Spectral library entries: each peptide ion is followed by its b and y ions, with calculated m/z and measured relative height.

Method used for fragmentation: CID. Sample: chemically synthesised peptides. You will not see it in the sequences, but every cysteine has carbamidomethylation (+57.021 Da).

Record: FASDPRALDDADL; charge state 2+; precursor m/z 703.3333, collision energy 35
219.113=8 <b2+>
247.129=8 <y2+>
306.145=3 <b3+>
318.166=2 <y3+>
421.172=37 <b4+>
433.193=3 <y4+>
487.241=4 <b9++>
493.251=4 <y9++>
518.225=2 <b5+>
544.754=19 <b10++>
548.220=6 <y5+>
550.765=1 <y10++>
580.273=19 <b11++>
594.281=21 <y11++>
629.799=12 <y12++>
637.786=70 <b12++>
661.304=4 <y6+>
674.326=9 <b6+>
732.341=4 <y7+>
745.363=4 <b7+>
858.447=19 <b8+>
973.474=14 <b9+>
985.495=100 <y9+>
1088.501=9 <b10+>
1100.522=5 <y10+>
1159.538=16 <b11+>
1187.554=17 <y11+>
1274.565=4 <b12+>

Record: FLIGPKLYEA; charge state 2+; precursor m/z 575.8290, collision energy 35
219.098=3 <y2+>
261.160=23 <b2+>
328.710=3 <b6++>
360.700=3 <y6++>
374.244=10 <b3+>
382.161=2 <y3+>
431.265=6 <b4+>
445.753=11 <y8++>
466.784=3 <b8++>
502.295=2 <y9++>
531.305=100 <b9++>
656.413=1 <b6+>
720.393=14 <y6+>
769.497=6 <b7+>
777.414=30 <y7+>
890.498=32 <y8+>
932.560=21 <b8+>
1061.603=8 <b9+>

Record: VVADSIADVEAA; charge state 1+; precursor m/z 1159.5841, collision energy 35
385.208=1 <b4+>
472.240=2 <b5+>
504.230=1 <y5+>
575.267=2 <y6+>
585.324=8 <b6+>
656.361=8 <b7+>
688.351=2 <y7+>
771.388=28 <b8+>
775.383=3 <y8+>
870.457=62 <b9+>
890.410=2 <y9+>
961.447=3 <y10+>
999.499=66 <b10+>
1070.536=100 <b11+>

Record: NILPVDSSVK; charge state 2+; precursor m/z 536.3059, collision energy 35
228.134=32 <b2+>
341.218=48 <b3+>
366.200=1 <y7++>
422.742=9 <y8++>
731.393=100 <y7+>
844.477=88 <y8+>